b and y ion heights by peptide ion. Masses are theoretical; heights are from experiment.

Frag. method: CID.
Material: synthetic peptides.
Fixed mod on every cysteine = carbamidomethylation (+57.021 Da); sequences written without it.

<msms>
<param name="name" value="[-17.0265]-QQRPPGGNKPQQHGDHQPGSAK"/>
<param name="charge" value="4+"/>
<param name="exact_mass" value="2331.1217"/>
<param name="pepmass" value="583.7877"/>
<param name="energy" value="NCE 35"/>
<masses>218.15 240.10 242.13 295.66 305.18 345.17 362.20 362.69 396.20 409.70 420.20 448.71 459.26 462.89 473.75 479.58 493.25 498.58 505.59 517.24 522.27 536.93 543.60 562.61 587.31 590.30 613.97 645.30 646.32 647.33 650.33 657.65 676.66 693.83 698.35 704.35 705.67 718.86 724.37 741.04 747.37 757.88 804.88 814.90 818.39 839.40 843.41 871.92 873.41 896.42 920.45 937.44 946.49 1033.48</masses>
<heights>2 2 2 4 2 3 2 10 21 2 2 10 44 17 2 4 5 4 4 2 3 2 3 5 1 1 6 2 16 16 6 2 7 100 2 13 10 13 17 1 4 3 35 2 21 2 1 2 22 5 2 16 11 1</heights>
<ann>"y2" "b2" "y7+++" "b5++" "y3" "y10+++" "y4" "y7++" "b3" "b8++" "y8++" "y9++" "y5" "y13+++" "b9++" "b13+++" "b4" "b14+++" "y14+++" "y10++" "b10++" "b15+++" "y15+++" "y16+++" "y6" "b5" "y18+++" "y12++" "y19+++" "b6" "b12++" "b18+++" "b19+++" "y13++" "y20+++" "b7" "b20+++" "b13++" "y7" "y21+++" "b14++" "y14++" "b15++" "y15++" "b8" "y8" "y16++" "y17++" "b16++" "y9" "y18++" "b17++" "b9" "y10"</ann>
</msms>

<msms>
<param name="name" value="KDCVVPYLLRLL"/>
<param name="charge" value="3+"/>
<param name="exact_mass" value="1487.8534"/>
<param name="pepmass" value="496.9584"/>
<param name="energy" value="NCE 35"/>
<masses>245.19 257.69 301.65 314.23 350.18 401.29 431.71 444.29 488.25 503.23 514.37 544.79 602.30 622.84 627.46 679.39 680.89 790.52 862.41 887.57 975.50</masses>
<heights>2 1 10 10 10 11 9 100 31 13 39 10 62 14 17 21 3 5 13 19 2</heights>
<ann>"y2" "y4++" "b5++" "y5++" "b6++" "y3" "b7++" "y7++" "b8++" "b4" "y4" "b9++" "b5" "b10++" "y5" "b11++" "y11++" "y6" "b7" "y7" "b8"</ann>
</msms>

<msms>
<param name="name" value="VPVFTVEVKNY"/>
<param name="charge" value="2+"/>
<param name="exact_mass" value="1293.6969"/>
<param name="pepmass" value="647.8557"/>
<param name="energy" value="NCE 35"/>
<masses>197.13 296.12 424.22 426.73 443.27 500.30 523.29 544.31 549.80 557.32 598.32 652.33 751.40 772.42 852.45 871.49 999.51 1098.58 1113.63 1195.64</masses>
<heights>8 33 28 8 12 8 32 18 6 30 49 5 23 47 43 55 100 25 8 9</heights>
<ann>"b2" "y2" "y3" "y7++" "b4" "b9++" "y4" "b5" "y9++" "b10++" "y10++" "y5" "y6" "b7" "y7" "b8" "y8" "y9" "b10" "y10"</ann>
</msms>

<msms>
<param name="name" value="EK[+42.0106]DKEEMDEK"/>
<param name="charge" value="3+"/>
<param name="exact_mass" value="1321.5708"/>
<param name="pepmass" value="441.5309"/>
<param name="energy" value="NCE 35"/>
<masses>147.11 261.62 276.16 300.16 326.14 336.66 391.18 401.18 454.71 512.22 522.22 524.22 588.74 597.27 651.27 780.31</masses>
<heights>5 12 100 3 6 2 43 5 27 72 77 98 5 6 25 3</heights>
<ann>"y1" "y4++" "y2" "b2" "y5++" "b5++" "y3" "b6++" "y7++" "y8++" "y4" "b8++" "b9++" "y9++" "y5" "y6"</ann>
</msms>

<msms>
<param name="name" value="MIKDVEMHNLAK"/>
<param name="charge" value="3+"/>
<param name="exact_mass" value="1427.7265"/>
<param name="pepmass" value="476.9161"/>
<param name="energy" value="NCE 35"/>
<masses>147.11 187.12 218.15 244.63 245.13 291.67 331.23 357.19 358.69 373.23 421.71 424.21 445.28 471.25 488.25 492.74 528.76 549.76 582.34 587.32 592.81 606.30 641.82 649.35 713.38 716.36 842.42 847.41 941.49 1056.51</masses>
<heights>4 1 7 2 9 9 2 41 2 2 3 1 14 5 16 4 16 4 19 2 100 9 29 54 14 18 4 3 3 6</heights>
<ann>"y1" "b3++" "y2" "b4++" "b2" "y5++" "y3" "y6++" "b6++" "b3" "y7++" "b7++" "y4" "y8++" "b4" "b8++" "y9++" "b9++" "y5" "b5" "y10++" "b10++" "b11++" "y11++" "y6" "b6" "y7" "b7" "y8" "y9"</ann>
</msms>

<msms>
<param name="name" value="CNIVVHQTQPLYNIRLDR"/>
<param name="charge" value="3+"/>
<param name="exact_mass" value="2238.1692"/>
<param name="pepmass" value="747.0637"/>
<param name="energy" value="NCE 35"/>
<masses>275.08 388.16 475.26 487.23 540.77 559.33 580.33 586.30 589.29 644.36 645.83 672.42 694.89 723.36 758.92 827.44 851.42 876.98 918.98 926.51 952.47 975.52 983.06 1033.04 1040.08 1062.61 1080.53</masses>
<heights>10 21 1 10 2 1 12 5 2 4 1 2 28 8 23 100 5 90 3 69 2 1 19 26 3 2 4</heights>
<ann>"b2" "b3" "y7++" "b4" "b9++" "y4" "y9++" "b5" "b10++" "y10++" "b11++" "y5" "y11++" "b6" "y12++" "y13++" "b7" "y14++" "b15++" "y15++" "b8" "b16++" "y16++" "b17++" "y17++" "y8" "b9"</ann>
</msms>

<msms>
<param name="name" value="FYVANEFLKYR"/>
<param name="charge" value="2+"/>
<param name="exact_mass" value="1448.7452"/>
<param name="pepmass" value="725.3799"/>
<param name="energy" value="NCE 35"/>
<masses>311.14 338.18 410.21 466.28 481.24 485.26 520.78 570.31 579.36 595.29 651.85 726.43 855.47 871.40 969.52 984.48 1040.55 1112.58 1139.62 1275.64</masses>
<heights>40 22 14 24 3 10 33 100 22 2 22 4 27 2 56 4 79 2 44 5</heights>
<ann>"b2" "y2" "b3" "y3" "b4" "y7++" "y8++" "y9++" "y4" "b5" "y10++" "y5" "y6" "b7" "y7" "b8" "y8" "b9" "y9" "b10"</ann>
</msms>

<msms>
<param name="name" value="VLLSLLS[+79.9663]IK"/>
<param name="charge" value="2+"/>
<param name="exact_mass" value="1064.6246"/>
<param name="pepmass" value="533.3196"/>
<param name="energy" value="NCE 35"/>
<masses>213.16 260.20 326.24 327.19 370.70 413.28 427.20 483.79 526.36 540.28 639.44 653.36 740.40 806.44 853.48 919.53 966.56</masses>
<heights>21 3 6 1 2 4 24 100 3 2 9 4 19 2 48 2 2</heights>
<ann>"b2" "y2" "b3" "y5++" "y6++" "b4" "y3" "y8++" "b5" "y4" "b6" "y5" "y6" "b7" "y7" "b8" "y8"</ann>
</msms>

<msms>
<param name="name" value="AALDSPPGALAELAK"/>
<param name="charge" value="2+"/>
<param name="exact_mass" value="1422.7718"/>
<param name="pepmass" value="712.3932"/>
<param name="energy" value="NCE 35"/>
<masses>256.17 331.23 371.19 458.22 460.28 483.78 527.30 531.31 555.28 584.81 641.36 644.40 676.87 772.46 780.39 869.51 893.47 964.51 966.56 1053.59 1093.55 1168.62 1206.64 1277.67 1281.70</masses>
<heights>5 2 7 23 3 14 5 4 4 1 17 5 2 1 2 14 3 2 100 27 2 17 3 3 1</heights>
<ann>"b3" "y3" "b4" "b5" "y4" "y10++" "y11++" "y5" "b6" "y12++" "y13++" "y6" "y14++" "y8" "b9" "y9" "b10" "b11" "y10" "y11" "b12" "y12" "b13" "b14" "y13"</ann>
</msms>

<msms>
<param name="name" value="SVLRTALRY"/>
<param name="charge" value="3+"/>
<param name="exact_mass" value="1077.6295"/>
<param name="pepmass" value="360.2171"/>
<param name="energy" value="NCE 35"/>
<masses>187.11 314.69 390.23 446.77 451.27 496.31</masses>
<heights>10 3 2 100 3 2</heights>
<ann>"b2" "b6++" "y6++" "y7++" "y3" "y8++"</ann>
</msms>

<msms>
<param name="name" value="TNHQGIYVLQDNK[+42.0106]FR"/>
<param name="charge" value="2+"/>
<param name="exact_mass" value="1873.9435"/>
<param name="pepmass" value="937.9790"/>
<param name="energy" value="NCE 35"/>
<masses>322.19 353.16 407.70 481.22 481.76 492.29 538.24 606.34 635.31 651.32 697.88 721.36 761.90 814.38 830.43 849.42 850.92 887.46 913.45 962.51 1026.54 1061.57 1154.60 1224.64 1269.62 1337.72 1383.67 1394.74 1522.80 1553.77 1700.84</masses>
<heights>3 8 2 11 1 3 5 38 2 26 2 19 6 20 100 39 1 4 31 60 21 36 12 95 24 11 3 71 25 4 5</heights>
<ann>"y2" "b3" "b7++" "b4" "y7++" "y3" "b5" "y4" "b11++" "b6" "y11++" "y5" "y12++" "b7" "y13++" "y6" "b14++" "y14++" "b8" "y7" "b9" "y8" "b10" "y9" "b11" "y10" "b12" "y11" "y12" "b13" "b14"</ann>
</msms>

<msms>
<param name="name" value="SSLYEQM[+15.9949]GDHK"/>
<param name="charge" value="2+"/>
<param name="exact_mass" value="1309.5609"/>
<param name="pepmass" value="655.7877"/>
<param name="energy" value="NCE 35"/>
<masses>284.17 288.16 399.20 430.68 451.22 456.22 512.21 568.76 580.26 603.26 612.27 708.32 731.31 855.36 860.36 1023.42 1027.40 1136.50 1164.46</masses>
<heights>30 13 7 3 10 20 67 100 13 33 23 3 33 7 83 67 20 7 17</heights>
<ann>"y2" "b3" "y3" "y7++" "b4" "y4" "y8++" "y9++" "b5" "y5" "y10++" "b6" "y6" "b7" "y7" "y8" "b9" "y9" "b10"</ann>
</msms>

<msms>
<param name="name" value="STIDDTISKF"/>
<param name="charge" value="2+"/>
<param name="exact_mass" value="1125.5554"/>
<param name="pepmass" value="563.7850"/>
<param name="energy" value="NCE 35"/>
<masses>166.09 189.09 294.18 302.17 381.21 417.20 469.75 481.25 494.30 520.27 532.22 595.34 633.27 710.37 746.36 825.40 833.39 938.48 961.48</masses>
<heights>17 13 20 3 33 17 30 74 9 5 18 10 12 32 29 50 28 60 100</heights>
<ann>"y1" "b2" "y2" "b3" "y3" "b4" "y8++" "b9++" "y4" "y9++" "b5" "y5" "b6" "y6" "b7" "y7" "b8" "y8" "b9"</ann>
</msms>

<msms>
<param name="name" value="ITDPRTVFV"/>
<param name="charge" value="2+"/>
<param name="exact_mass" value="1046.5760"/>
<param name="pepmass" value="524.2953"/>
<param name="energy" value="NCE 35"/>
<masses>215.14 265.15 330.17 359.72 392.22 417.23 427.22 465.27 467.75 583.32 621.37 684.37 718.42 783.44 833.45 930.50 934.50</masses>
<heights>32 45 18 3 5 2 2 67 9 2 2 3 93 64 100 31 19</heights>
<ann>"b2" "y2" "b3" "y6++" "b7++" "y7++" "b4" "y4" "y8++" "b5" "y5" "b6" "y6" "b7" "y7" "b8" "y8"</ann>
</msms>